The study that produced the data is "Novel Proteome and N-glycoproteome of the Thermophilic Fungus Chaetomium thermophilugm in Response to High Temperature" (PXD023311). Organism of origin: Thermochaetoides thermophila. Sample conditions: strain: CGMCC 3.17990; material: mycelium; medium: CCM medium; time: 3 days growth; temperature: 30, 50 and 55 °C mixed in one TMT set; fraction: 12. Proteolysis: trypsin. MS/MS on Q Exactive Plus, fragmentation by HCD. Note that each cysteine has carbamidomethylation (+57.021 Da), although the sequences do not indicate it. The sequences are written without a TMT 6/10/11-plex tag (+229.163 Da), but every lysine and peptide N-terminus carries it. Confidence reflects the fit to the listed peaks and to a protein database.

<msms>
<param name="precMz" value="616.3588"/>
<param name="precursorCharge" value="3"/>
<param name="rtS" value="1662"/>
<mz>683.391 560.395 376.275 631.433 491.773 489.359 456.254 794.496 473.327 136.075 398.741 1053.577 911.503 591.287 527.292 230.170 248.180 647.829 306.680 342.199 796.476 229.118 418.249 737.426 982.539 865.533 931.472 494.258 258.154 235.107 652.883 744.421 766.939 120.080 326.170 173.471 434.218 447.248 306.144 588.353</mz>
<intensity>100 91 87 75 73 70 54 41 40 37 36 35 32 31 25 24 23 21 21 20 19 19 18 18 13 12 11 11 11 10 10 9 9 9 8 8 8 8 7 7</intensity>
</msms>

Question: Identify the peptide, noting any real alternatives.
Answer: {"TSPPAIDAAYAALK": "very high, 99%"}

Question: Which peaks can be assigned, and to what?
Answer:
- y_1, 376.275
- y_2, 489.359
- y_3, 560.395
- y_4, 631.433
- y_5, 794.496
- y_6, 865.533
- b_2, 418.249
- b_5, 683.391
- b_6, 796.476
- b_7, 911.503
- b_8, 982.539
- b_9, 1053.577
- ID internal, 229.118
- AY internal, 235.107
- AAY internal, 306.144
- PPAID internal, 494.258
- immonium Y, 136.075
- cleaved tag, 230.170